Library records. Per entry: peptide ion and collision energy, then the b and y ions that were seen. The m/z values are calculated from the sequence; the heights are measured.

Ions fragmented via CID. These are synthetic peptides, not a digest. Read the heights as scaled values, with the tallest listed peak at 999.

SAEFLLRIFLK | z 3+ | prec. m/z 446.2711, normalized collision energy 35
159.076 → 111 b2
288.119 → 30 b3
338.729 → 20 y5++
395.271 → 50 y6++
407.265 → 10 y3
409.232 → 30 b7++
435.187 → 20 b4
451.813 → 30 y7++
520.349 → 20 y4
525.347 → 383 y8++
548.271 → 10 b5
589.868 → 999 y9++
625.387 → 141 y10++

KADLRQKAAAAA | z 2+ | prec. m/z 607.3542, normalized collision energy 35
315.166 → 90 b3
420.756 → 20 b7++
428.250 → 20 b4
450.275 → 110 y9++
456.275 → 60 b8++
491.793 → 230 b9++
502.298 → 20 y6
507.788 → 60 y10++
527.312 → 559 b10++
543.307 → 90 y11++
562.830 → 999 b11++
584.352 → 70 b5
712.410 → 30 b6
786.458 → 20 y8
840.505 → 70 b7
899.542 → 180 y9
911.542 → 50 b8
982.579 → 20 b9
1014.569 → 20 y10
1053.616 → 10 b10
1085.606 → 30 y11

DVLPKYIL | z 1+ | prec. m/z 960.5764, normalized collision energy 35
536.344 → 20 y4
553.334 → 40 b5
633.397 → 999 y5
716.398 → 470 b6
746.481 → 120 y6
829.482 → 639 b7
845.549 → 100 y7

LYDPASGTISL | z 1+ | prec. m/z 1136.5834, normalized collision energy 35
560.271 → 40 b5
577.319 → 60 y6
647.304 → 70 b6
704.325 → 70 b7
745.409 → 380 y8
805.373 → 220 b8
860.436 → 100 y9
918.457 → 999 b9
1005.489 → 490 b10
1023.499 → 20 y10

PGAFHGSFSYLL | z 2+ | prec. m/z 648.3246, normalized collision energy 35
226.119 → 10 b3
245.186 → 80 y2
373.187 → 20 b4
401.188 → 20 b8++
408.249 → 20 y3
444.704 → 30 b9++
495.281 → 20 y4
510.246 → 120 b5
526.235 → 779 b10++
535.769 → 30 y9++
567.267 → 70 b6
571.287 → 10 y10++
582.777 → 999 b11++
599.798 → 10 y11++
654.299 → 20 b7
729.382 → 10 y6
786.403 → 40 y7
801.368 → 150 b8
888.400 → 130 b9
923.462 → 50 y8
1051.463 → 519 b10
1164.547 → 90 b11

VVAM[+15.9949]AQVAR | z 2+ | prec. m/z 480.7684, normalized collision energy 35
175.119 → 60 y1
199.144 → 240 b2
246.156 → 130 y2
270.181 → 70 b3
345.224 → 120 y3
346.181 → 80 y6++
381.700 → 999 y7++
417.217 → 90 b4
431.234 → 110 y8++
473.283 → 140 y4
488.254 → 30 b5
544.320 → 330 y5
616.312 → 70 b6
691.356 → 190 y6
715.381 → 90 b7
762.393 → 999 y7
786.418 → 80 b8
861.461 → 20 y8

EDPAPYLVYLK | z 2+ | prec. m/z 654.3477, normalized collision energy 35
245.077 → 30 b2
260.197 → 10 y2
413.167 → 40 b4
423.260 → 170 y3
448.268 → 100 y7++
522.329 → 130 y4
532.313 → 999 y9++
589.826 → 20 y10++
635.413 → 100 y5
798.476 → 40 y6
885.435 → 20 b8
895.529 → 719 y7
966.566 → 30 y8
1063.619 → 140 y9
1161.583 → 10 b10

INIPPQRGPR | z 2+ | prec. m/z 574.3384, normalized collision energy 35
175.119 → 179 y1
228.134 → 615 b2
272.172 → 115 y2
307.180 → 38 y5++
329.193 → 320 y3
341.218 → 128 b3
355.706 → 115 y6++
404.233 → 999 y7++
410.245 → 38 b7++
438.271 → 90 b4
460.775 → 461 y8++
485.294 → 538 y4
487.283 → 51 b9++
517.796 → 461 y9++
535.324 → 154 b5
613.353 → 26 y5
663.382 → 909 b6
710.406 → 320 y6
807.458 → 666 y7
819.484 → 243 b7
876.505 → 77 b8
920.542 → 64 y8
973.558 → 179 b9

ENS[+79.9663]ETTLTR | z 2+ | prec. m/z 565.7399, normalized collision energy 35
175.119 → 180 y1
244.093 → 40 b2
276.167 → 899 y2
296.177 → 10 y5++
389.251 → 689 y3
411.091 → 20 b3
444.197 → 20 y7++
490.298 → 999 y4
501.219 → 80 y8++
540.134 → 90 b4
591.346 → 709 y5
641.181 → 30 b5
720.389 → 90 y6
855.313 → 30 b7
887.387 → 100 y7

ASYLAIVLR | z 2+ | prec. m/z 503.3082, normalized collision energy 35
159.076 → 60 b2
175.119 → 130 y1
288.203 → 360 y2
322.140 → 320 b3
387.271 → 470 y3
424.274 → 509 y7++
435.224 → 450 b4
571.393 → 999 y5
619.345 → 330 b6
684.477 → 450 y6
718.413 → 280 b7
831.497 → 150 b8
847.540 → 460 y7

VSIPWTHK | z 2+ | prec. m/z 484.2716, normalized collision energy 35
147.113 → 10 y1
187.108 → 50 b2
284.172 → 10 y2
300.192 → 20 b3
334.679 → 110 y5++
385.219 → 30 y3
391.221 → 260 y6++
434.737 → 90 y7++
571.299 → 30 y4
668.352 → 999 y5
781.436 → 80 y6
821.430 → 20 b7
868.468 → 40 y7